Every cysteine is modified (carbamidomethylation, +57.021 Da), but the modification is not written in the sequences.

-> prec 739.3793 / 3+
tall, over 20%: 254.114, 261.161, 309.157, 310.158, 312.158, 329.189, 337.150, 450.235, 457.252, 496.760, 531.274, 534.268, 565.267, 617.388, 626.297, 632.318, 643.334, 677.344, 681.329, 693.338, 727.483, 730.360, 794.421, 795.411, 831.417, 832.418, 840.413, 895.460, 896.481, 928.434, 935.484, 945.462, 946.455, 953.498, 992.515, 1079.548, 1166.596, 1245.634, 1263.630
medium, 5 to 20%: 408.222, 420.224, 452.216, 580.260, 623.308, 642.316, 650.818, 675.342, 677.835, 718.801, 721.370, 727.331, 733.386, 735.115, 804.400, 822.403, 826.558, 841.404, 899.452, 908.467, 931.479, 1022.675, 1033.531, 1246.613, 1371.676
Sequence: LFSSLEYLPSSPTLFNSGTR (prob. 99%)
PTMs: none
Formula: C101H154N24O32
Error: -0.0 ppm
Matched intensity: 44%
Order taken from the database: L1-F2, S3-E6, S17-R20
What each peak is: 420.22 = y4; 534.27 = y5 +N; 681.33 = y6 +F; 794.42 = y7 +L; 895.46 = y8 +T; 992.52 = y9 +P; 496.76 = y9(2+); 1079.55 = y10 +S; 1166.60 = y11 +S; 1263.63 = y12 +P; 632.32 = y12(2+); 261.16 = b2 +LF; 677.34 = b6; 840.41 = b7 +Y; 953.50 = b8 +L; 531.27 = y10-H2O(2+); 1245.63 = y12-H2O; 1246.61 = y12-NH3; 623.31 = y12-H2O(2+); 822.40 = b7-H2O; 935.48 = b8-H2O; 733.39 = p-H2O(3+)

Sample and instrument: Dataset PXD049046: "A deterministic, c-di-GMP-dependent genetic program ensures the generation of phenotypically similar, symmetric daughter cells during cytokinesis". Organism: Myxococcus xanthus. Sample conditions: material: cells; treatment: biotin 100 µM and cephalexin 35 µg/ml; time: 4 h; medium: 1% CTT liquid medium; extract: streptavidin enrichment of biotinylated proteins, on-bead tryptic digest. Digestion of the proteins employed trypsin. Spectra from Orbitrap Exploris 480, fragmentation method HCD.